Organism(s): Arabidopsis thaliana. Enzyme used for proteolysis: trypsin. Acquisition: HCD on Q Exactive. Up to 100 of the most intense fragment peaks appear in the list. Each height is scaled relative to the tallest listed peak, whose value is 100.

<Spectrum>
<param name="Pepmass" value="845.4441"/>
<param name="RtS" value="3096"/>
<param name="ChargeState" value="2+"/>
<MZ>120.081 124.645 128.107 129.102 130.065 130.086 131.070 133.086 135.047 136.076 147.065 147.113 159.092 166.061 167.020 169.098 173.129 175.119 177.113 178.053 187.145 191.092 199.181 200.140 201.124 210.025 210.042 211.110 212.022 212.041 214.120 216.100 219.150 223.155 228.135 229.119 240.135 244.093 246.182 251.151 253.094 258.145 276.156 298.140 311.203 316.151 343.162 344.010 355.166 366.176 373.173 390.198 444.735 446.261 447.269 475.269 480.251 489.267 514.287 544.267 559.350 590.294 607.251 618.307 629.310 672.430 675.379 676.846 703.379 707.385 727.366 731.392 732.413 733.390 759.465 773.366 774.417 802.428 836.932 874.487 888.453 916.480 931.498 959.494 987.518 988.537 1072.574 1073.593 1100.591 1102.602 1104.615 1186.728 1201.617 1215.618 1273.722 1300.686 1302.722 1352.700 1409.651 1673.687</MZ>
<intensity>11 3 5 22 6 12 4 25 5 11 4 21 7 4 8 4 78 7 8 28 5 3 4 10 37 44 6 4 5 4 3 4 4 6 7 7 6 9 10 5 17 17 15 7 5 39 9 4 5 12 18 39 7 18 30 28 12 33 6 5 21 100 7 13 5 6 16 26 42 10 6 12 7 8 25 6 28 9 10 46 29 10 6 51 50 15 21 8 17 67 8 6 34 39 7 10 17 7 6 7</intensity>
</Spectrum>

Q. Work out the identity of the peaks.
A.
590.29 → b(5)
959.49 → b(9)
987.52 → y(9)
703.38 → b(6)
390.20 → y(3)
1215.62 → y(11)
201.12 → int(DI-CO)
1201.62 → b(11)
489.27 → y(4)
447.27 → a(4)
888.45 → b(8)
774.42 → b(7)
475.27 → b(4)
676.85 → y(12)++
129.10 → y(1)-H2O
1072.57 → b(10)
147.11 → y(1)
373.17 → y(3)-NH3
258.15 → y(2)-H2O
1100.59 → y(10)
253.09 → int(HD)
675.38 → a(6)
276.16 → y(2)
618.31 → y(5)
480.25 → b(9)++
366.18 → int(LHD)
731.39 → y(6)
130.09 → y(1)-NH3
1300.69 → b(12)
836.93 → parent-NH3++
916.48 → y(8)
802.43 → y(7)
244.09 → int(NE)
343.16 → int(EVN)
733.39 → y(13)++
444.74 → b(8)++
229.12 → int(DI)
1352.70 → y(12)
931.50 → a(9)
223.16 → int(LH-CO)
251.15 → int(LH)
216.10 → int(NE-CO)
214.12 → int(VN)

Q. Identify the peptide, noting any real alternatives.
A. (-17.03)-QILHDIANALEVNEK (0.99)

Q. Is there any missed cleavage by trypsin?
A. Missed sites: 0.

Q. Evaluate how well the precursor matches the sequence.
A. Against the calculated m/z of 845.4440, the error is +0.2 ppm.